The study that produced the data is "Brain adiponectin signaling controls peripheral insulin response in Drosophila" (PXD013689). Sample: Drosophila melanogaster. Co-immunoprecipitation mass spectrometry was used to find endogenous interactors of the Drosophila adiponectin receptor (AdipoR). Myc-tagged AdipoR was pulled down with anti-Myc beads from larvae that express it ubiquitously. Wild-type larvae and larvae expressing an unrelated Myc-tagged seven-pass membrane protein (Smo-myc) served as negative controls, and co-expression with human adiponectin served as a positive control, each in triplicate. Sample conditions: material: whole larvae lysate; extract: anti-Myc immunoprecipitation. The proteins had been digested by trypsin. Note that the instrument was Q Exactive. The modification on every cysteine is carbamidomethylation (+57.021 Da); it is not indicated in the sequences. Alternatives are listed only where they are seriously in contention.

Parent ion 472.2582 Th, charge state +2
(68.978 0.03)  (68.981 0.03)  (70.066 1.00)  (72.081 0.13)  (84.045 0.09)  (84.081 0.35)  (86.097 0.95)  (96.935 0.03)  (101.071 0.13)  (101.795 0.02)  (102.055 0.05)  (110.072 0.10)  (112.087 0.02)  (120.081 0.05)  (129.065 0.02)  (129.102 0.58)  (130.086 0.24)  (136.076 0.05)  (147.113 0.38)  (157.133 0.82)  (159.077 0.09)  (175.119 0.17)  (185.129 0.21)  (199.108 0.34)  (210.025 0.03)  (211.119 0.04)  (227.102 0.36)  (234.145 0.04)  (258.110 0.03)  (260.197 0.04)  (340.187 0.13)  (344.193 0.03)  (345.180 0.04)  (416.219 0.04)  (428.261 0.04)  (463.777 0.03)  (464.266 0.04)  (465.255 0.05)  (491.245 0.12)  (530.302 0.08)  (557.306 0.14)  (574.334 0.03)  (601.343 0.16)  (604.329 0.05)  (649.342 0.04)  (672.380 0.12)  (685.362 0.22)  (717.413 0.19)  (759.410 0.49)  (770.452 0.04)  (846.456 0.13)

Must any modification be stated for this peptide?
Negative.

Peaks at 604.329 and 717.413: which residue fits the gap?
The separation is 113.084, consistent with leucine or isoleucine (L/I) at residue mass 113.084.

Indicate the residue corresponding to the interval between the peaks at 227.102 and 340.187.
The observed gap, 113.085, agrees with the residue mass of leucine or isoleucine (L/I), 113.084.

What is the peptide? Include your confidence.
PELIEQSK - confident

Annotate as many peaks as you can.
y1 +K: 147.113
y2 +S: 234.145
y4 +EQ: 491.245
y5 +I: 604.329
y6 +L: 717.413
y7 +E: 846.456
b2 +PE: 227.102
b3 +L: 340.187
y1-H2O: 129.102
y1-NH3: 130.086
y3-H2O: 344.193
y3-NH3: 345.180
a2: 199.108
int EQ: 258.110
immonium P: 70.066
immonium E-H2O: 84.045
immonium K-NH3: 84.081
immonium L/I: 86.097
immonium Q: 101.071
immonium E: 102.055

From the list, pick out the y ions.
y1, y2, y4, y5, y6 and y7.

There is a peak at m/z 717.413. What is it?
You are looking at y6 at m/z 717.413, which corresponds to the last 6 residues (LIEQSK), charge 1+.